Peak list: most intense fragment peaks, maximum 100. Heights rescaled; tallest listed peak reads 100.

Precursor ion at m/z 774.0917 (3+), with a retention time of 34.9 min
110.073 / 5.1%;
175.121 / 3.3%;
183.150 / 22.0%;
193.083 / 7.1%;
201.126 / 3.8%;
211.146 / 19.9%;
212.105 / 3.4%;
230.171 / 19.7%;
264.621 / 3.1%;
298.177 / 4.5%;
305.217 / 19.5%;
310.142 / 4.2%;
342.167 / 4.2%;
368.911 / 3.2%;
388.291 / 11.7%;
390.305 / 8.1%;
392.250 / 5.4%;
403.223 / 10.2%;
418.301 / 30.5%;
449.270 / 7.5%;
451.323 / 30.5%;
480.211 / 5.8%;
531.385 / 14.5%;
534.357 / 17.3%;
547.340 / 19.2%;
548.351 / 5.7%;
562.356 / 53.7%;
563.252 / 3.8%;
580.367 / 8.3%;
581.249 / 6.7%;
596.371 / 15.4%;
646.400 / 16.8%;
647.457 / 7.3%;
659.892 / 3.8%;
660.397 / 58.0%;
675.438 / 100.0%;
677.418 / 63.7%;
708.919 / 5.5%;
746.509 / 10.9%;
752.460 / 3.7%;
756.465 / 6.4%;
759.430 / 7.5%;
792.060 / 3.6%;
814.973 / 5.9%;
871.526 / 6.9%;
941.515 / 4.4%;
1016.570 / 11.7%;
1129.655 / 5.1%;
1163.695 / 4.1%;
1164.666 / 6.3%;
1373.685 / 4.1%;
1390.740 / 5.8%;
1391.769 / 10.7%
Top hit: (+304.21)-LEPDK(+304.21)QPPDTSTPLSS
ID confidence: 99%
Modified residues: a TMTpro tag on the N-terminus and a TMTpro tag on K5
Formula: C89[13C]14H168N20[15N]4O35
Calculated monoisotopic mass: 2319.2455 Da
Precursor mass error: +3.3 ppm
Intensity explained: 27%
Bonds covered: 9 of 15
From protein: Distal membrane-arm assembly complex protein 2 (Dmac2, Q9D7K5)
Position in protein: 243-258
Protein's organism: Mus musculus
Measured neutral mass: 2319.253 Da
Order not shown by the fragments: P3-D4, P8-D9, T10-T12, P13-L14
Peak assignments: y2 at 193.083; y4 at 403.223; b1 at 418.301; b2 at 547.340; b4 at 759.430; b5(2+) at 596.371; b6(2+) at 660.397; b7(2+) at 708.919; b9(2+) at 814.973; a1 at 390.305; int. PLS at 298.177; int. PPD at 310.142; tag ion at 305.217

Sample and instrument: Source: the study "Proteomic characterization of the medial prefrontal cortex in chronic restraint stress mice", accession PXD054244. In terms of species, the sample is from Mus musculus. Conditions of this sample: material: medial prefrontal cortex. The digesting enzyme was trypsin. Instrument for these spectra: Orbitrap Fusion Lumos.